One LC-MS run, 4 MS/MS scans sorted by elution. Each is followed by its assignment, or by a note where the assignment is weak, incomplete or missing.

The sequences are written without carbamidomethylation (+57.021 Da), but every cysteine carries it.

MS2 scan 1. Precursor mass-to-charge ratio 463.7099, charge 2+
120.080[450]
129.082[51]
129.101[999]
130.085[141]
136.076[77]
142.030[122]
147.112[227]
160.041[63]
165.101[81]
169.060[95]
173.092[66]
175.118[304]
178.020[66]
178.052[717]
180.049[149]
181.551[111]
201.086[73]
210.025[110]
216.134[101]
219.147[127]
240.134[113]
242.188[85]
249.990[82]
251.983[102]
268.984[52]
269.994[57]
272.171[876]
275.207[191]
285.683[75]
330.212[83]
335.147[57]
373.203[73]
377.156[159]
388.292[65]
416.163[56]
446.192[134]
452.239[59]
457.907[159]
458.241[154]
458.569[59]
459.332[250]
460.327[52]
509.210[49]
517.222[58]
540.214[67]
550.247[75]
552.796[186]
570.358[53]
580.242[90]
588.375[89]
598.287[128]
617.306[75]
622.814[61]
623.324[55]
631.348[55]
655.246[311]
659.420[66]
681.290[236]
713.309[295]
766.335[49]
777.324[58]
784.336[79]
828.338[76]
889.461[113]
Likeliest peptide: QQ(-nh3)HYDPR
ID confidence: 0.15
Other candidates: Q(-nh3)QHYDPR - 0.15
Assigned peaks under the best match:
136.076 immonium Y
175.118 y1+
272.171 y2+
377.156 b3+
540.214 b4+
655.246 b5+

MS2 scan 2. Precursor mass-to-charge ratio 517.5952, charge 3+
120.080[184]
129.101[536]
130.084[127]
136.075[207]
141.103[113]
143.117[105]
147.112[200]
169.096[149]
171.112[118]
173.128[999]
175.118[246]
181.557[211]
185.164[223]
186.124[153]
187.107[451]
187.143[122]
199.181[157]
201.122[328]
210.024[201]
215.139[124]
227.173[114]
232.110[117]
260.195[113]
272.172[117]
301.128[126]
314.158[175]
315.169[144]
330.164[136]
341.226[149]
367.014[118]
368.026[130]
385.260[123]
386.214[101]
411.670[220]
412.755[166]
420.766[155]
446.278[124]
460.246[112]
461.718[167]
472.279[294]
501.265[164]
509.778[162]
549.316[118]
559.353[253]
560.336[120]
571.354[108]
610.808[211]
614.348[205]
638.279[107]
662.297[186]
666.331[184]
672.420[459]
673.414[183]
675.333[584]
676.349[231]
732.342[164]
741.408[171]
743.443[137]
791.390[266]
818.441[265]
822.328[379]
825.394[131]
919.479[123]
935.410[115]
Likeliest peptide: SLESDVKGDTSGNLK isolated at M+1
ID confidence: 0.99
Other candidates: none found
Organism: Homo sapiens
Assigned peaks:
129.101 y1-H2O+
130.084 y1-NH3+
147.112 y1+
173.128 a2+
201.122 b2+
260.195 y2+
330.164 b3+
460.246 y9++
501.265 y5-NH3+
509.778 y10++
610.808 y12++
675.333 y13++
791.390 y8+
919.479 y9+

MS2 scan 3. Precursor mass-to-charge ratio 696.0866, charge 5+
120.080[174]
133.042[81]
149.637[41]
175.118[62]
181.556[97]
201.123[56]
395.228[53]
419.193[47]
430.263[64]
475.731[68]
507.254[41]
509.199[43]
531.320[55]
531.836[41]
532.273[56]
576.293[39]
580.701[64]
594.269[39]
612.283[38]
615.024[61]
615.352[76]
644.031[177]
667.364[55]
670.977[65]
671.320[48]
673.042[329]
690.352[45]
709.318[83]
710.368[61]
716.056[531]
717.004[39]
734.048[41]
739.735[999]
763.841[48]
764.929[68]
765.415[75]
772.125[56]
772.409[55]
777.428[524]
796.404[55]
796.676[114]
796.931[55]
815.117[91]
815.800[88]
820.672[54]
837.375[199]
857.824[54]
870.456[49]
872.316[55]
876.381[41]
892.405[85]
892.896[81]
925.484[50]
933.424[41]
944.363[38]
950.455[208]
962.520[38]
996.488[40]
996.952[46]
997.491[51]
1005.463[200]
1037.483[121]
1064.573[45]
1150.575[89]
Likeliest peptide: no confident match

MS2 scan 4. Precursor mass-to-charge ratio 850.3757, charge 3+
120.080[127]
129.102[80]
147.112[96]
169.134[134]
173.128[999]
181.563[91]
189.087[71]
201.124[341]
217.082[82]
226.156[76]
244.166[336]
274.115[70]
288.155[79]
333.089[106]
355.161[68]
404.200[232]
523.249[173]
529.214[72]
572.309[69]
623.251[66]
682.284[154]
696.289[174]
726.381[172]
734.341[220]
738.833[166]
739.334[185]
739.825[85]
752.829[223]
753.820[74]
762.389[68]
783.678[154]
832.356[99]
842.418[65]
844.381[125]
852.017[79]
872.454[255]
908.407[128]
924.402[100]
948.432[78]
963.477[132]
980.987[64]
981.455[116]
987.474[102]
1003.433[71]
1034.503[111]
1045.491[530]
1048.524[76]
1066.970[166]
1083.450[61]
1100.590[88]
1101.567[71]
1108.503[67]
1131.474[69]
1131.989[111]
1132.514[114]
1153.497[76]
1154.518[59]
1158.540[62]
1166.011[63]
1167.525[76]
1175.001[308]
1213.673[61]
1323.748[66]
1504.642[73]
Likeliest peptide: SLSEGDITCSVGFIPVDGCICPK with a potassium ion in place of a proton (+37.956 Da) (unlocalised)
ID confidence: 0.40
Other candidates: none found
Assigned peaks:
120.080 immonium F
129.102 y1-H2O+
147.112 y1+
173.128 a2+
189.087 int(SE-CO)
201.124 b2+
217.082 int(SE)
226.156 y2-H2O+
244.166 y2+
288.155 b3+
333.089 int(DGC)
404.200 y3+
523.249 y9++
734.341 y6+
783.678 y21+++
844.381 parent-H2O+++
948.432 y8+
1045.491 y9+
1066.970 y19++
1131.474 y20++
1166.011 y21-H2O++
1175.001 y21++
1504.642 b14+

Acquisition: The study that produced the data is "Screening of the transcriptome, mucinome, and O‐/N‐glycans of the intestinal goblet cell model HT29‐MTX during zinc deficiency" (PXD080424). Sample species: Homo sapiens. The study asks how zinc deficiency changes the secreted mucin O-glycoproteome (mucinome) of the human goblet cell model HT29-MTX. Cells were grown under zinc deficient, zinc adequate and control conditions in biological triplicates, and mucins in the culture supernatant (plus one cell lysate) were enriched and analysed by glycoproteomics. The digestion used trypsin. These are HCD spectra acquired on Orbitrap Eclipse.